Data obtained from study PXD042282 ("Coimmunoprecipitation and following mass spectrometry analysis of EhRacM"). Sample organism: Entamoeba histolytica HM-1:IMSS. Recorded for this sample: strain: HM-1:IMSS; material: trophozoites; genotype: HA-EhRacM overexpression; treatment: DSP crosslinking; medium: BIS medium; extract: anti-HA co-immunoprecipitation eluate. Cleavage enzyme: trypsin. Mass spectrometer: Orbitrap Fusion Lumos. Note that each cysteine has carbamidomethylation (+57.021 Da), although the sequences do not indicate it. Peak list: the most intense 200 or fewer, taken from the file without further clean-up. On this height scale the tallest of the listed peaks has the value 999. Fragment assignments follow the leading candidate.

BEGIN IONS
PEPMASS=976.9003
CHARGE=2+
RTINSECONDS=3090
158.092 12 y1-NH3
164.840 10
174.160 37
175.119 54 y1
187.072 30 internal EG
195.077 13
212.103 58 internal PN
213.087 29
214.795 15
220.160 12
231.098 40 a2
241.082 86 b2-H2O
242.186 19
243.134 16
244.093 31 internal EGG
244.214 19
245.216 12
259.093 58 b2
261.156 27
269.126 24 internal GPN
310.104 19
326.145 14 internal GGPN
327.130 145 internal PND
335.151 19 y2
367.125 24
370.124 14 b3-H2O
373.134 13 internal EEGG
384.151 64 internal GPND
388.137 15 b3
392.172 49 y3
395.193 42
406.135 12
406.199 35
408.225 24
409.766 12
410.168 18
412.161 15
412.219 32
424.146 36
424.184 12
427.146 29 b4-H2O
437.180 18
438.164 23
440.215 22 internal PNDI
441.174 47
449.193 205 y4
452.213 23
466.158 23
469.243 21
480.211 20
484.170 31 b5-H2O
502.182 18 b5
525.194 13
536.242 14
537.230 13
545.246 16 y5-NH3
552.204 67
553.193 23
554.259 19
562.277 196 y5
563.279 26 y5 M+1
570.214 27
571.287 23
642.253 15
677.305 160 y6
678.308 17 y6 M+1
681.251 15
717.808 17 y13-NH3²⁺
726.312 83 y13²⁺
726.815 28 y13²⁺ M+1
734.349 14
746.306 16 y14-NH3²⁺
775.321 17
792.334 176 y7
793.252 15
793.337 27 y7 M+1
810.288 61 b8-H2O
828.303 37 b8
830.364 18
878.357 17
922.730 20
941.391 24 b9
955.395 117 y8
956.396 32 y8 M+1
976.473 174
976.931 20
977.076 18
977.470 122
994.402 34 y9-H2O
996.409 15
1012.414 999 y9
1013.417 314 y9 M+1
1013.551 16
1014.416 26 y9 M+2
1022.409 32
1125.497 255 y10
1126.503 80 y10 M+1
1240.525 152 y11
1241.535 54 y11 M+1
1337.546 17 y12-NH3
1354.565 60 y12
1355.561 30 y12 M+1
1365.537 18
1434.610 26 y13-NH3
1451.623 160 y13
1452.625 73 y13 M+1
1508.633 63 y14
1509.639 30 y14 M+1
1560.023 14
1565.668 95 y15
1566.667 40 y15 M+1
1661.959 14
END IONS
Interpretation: EEEGGPNDIGYDDIGGCR
How sure: 99%
Modified residues: only the fixed ones
Elemental formula: C78H117N23O34S
Explained intensity: 76%
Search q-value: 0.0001
Protein: Cell division cycle protein 48, putative (EHI_045120, C4LTC5)
Taxon: Entamoeba histolytica
Residues the ladder does not order: none